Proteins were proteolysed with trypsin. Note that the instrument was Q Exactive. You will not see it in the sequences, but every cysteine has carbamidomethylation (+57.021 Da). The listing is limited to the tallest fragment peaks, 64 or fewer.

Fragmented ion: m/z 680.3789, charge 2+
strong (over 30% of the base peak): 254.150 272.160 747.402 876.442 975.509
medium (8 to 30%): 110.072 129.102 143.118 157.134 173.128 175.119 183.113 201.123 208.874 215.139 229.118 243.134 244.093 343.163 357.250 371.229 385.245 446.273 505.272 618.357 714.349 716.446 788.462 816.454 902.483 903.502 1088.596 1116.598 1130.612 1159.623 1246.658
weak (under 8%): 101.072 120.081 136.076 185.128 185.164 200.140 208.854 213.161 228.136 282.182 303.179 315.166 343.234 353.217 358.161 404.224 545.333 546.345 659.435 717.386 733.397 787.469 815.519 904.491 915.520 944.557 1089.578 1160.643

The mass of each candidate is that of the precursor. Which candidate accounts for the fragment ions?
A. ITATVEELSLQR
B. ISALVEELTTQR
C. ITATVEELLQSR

Answer: B
The counts of b and y ions that match are 4 for A, 14 for B and 3 for C.

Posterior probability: 0.99
Assignments: y(1) 175.12, y(2) 303.18, y(3) 404.22, y(4) 505.27, y(5) 618.36, y(6) 747.40, y(7) 876.44, y(8) 975.51, y(9) 1088.60, y(10) 1159.62, y(11) 1246.66, b(2) 201.12, b(3) 272.16, b(4) 385.25, b(2)-H2O 183.11, b(3)-H2O 254.15, a(2) 173.13, a(4) 357.25, internal AL-CO 157.13, internal AL 185.13, internal LV-CO 185.16, internal LV 213.16, internal LT 215.14, internal VE 229.12, internal EL 243.13, internal VEE 358.16, internal SALV 371.23, Imm-Q 101.07